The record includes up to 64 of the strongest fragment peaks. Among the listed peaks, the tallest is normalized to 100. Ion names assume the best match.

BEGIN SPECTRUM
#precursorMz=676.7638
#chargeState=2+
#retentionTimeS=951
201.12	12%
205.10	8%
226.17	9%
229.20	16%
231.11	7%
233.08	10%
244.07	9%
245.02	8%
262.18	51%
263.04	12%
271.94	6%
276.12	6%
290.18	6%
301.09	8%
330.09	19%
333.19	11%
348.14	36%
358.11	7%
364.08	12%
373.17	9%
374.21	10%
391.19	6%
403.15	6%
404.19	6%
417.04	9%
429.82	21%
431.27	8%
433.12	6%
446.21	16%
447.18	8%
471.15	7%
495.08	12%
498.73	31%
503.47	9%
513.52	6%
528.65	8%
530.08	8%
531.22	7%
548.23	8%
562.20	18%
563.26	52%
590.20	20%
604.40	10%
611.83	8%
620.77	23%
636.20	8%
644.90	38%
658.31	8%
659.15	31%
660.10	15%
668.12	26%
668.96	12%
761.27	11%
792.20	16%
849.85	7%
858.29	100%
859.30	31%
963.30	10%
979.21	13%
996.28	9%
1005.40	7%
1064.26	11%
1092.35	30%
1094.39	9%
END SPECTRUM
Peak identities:
| m/z | ion |
|---|---|
| 205.10 | a2 |
| 233.08 | b2 |
| 271.94 | y2-H2O |
| 290.18 | y2 |
| 330.09 | b3-H2O |
| 348.14 | b3 |
| 404.19 | y3 |
| 429.82 | y8²⁺ |
| 495.08 | b4 |
| 503.47 | y9²⁺ |
| 590.20 | y5 |
| 761.27 | y7 |
| 858.29 | y8 |
| 859.30 | y8 iso1 |
| 1005.40 | y9 |
Possible identities:
1. MTDM(+15.99)PGNGENDR | 85%
2. M(+15.99)TDMPGNGENDR | 15%
The peaks do not settle the modification site.
Mods: oxidation on M4
Theoretical neutral mass: 1351.5133 Da
Mass error: -0.2 ppm
Share of listed intensity explained: 31%
Protein match: Uncharacterized protein YddJ (yddJ, P96647)
Residues whose order the peaks leave open: M1-T2, G6-N7, G8-E9, D11-R12

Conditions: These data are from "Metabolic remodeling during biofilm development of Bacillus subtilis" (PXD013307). Species of origin: Bacillus subtilis subsp. subtilis NCIB 3610 = ATCC 6051 = DSM 10. Recorded for this sample: strain: NCIB 3610; material: pellicle biofilm cells; time: 32 h. Protein cleavage by trypsin. Peptide fragmentation: HCD. The fragment scans are low resolution (about ±0.5 m/z).